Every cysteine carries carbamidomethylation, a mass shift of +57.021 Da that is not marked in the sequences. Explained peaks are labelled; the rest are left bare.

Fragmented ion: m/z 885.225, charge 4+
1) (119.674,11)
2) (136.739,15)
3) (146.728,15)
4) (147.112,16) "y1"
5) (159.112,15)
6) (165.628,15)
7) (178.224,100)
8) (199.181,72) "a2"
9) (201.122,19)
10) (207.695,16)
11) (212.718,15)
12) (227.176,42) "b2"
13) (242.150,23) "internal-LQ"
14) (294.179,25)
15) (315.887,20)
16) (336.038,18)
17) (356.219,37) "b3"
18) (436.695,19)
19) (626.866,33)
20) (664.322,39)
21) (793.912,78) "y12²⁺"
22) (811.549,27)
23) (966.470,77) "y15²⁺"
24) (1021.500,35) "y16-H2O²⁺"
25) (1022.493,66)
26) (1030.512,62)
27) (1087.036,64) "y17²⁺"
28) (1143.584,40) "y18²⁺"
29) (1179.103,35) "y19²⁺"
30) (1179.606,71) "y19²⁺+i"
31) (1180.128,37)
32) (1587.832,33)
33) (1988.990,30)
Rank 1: LIEVSSPITLQALIQCGQPQCYTHILQWLK (90%)
Modified residues: only the fixed ones
Matched intensity: 48%
Observed mass: 3536.871 Da

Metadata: The peptides come from proteins digested with trypsin. The mass spectrometer used was Orbitrap Fusion Lumos, with HCD as the fragmentation method.